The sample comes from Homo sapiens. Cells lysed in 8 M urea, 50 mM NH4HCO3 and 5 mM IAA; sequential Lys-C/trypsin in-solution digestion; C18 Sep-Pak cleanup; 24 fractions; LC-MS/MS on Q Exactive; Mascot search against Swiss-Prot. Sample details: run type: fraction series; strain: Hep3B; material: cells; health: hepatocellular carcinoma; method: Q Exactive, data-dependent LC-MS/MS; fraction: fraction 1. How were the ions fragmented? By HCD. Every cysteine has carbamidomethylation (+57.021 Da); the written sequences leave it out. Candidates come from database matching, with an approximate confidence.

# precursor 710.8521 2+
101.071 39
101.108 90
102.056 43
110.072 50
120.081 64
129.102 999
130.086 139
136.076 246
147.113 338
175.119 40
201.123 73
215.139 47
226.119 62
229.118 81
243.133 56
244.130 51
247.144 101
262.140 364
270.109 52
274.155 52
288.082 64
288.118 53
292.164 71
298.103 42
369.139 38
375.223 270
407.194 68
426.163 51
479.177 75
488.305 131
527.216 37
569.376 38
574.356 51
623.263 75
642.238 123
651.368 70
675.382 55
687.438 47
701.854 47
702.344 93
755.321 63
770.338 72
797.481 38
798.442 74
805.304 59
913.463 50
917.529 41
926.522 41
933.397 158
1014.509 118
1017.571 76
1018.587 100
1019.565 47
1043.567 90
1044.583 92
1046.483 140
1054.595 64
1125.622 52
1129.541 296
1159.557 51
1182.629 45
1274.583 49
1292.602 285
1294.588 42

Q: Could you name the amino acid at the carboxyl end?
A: Lysine, written K.

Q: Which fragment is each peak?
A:
ion	m/z
a1	101.11
imm F	120.08
y1-H2O	129.10
y1-NH3	130.09
imm Y	136.08
y1	147.11
LD-CO internal	201.12
LD internal	229.12
y2-H2O	244.13
y2	262.14
b2-H2O	274.16
b2	292.16
y3	375.22
b3	407.19
DFY internal	426.16
DTDF internal	479.18
y4	488.31
TDFY internal	527.22
b5	623.26
y5	651.37
parent-H2O(2+)	701.85
parent-NH3(2+)	702.34
b6	770.34
y6	798.44
y7	913.46
b7	933.40
y8	1014.51
b8	1046.48
y9	1129.54
b9	1159.56
b10	1274.58
y10	1292.60

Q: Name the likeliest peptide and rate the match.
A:
* KYDTDFYILDK - 99%

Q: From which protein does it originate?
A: Aspartate--tRNA ligase, cytoplasmic (DARS1, P14868), residues 383 to 393.

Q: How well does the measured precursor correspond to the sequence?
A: Calculation gives m/z 710.8534, hence an error of -1.8 ppm.

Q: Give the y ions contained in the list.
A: y1, y2, y3, y4, y5, y6, y7, y8, y9 and y10.

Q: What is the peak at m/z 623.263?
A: The signal at m/z 623.263 is annotated b5: the first 5 residues (KYDTD), charge 1+.